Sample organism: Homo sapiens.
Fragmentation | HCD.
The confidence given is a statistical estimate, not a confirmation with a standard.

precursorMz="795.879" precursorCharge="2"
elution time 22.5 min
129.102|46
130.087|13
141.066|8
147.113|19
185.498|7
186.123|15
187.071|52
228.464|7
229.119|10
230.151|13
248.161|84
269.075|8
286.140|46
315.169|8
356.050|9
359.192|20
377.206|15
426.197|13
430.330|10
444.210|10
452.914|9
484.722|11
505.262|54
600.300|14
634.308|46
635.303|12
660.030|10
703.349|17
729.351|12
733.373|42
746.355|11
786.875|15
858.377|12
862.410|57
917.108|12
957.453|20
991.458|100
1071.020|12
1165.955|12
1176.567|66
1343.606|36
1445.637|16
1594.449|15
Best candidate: GEVEGKEEVEQETK (confidence 99%)
Chemical formula: C65H107N17O29
Monoisotopic mass: 1589.7421 Da
Protein's organism: Homo sapiens
Peak identities:
129.102|46 (y1-H2O)
130.087|13 (y1-NH3)
141.066|8 (?)
147.113|19 (y1)
185.498|7 (?)
186.123|15 (GK internal)
187.071|52 (b2)
228.464|7 (?)
229.119|10 (EV internal)
230.151|13 (y2-H2O)
248.161|84 (y2)
269.075|8 (?)
286.140|46 (b3)
315.169|8 (EGK internal)
356.050|9 (?)
359.192|20 (y3-H2O)
377.206|15 (y3)
426.197|13 (?)
430.330|10 (?)
444.210|10 (EGKE internal)
452.914|9 (?)
484.722|11 (?)
505.262|54 (y4)
600.300|14 (b6)
634.308|46 (y5)
635.303|12 (?)
660.030|10 (?)
703.349|17 (?)
729.351|12 (?)
733.373|42 (y6)
746.355|11 (?)
786.875|15 (p-H2O^2)
858.377|12 (b8)
862.410|57 (y7)
917.108|12 (?)
957.453|20 (b9)
991.458|100 (y8)
1071.020|12 (?)
1165.955|12 (?)
1176.567|66 (y10)
1343.606|36 (b12)
1445.637|16 (?)
1594.449|15 (?)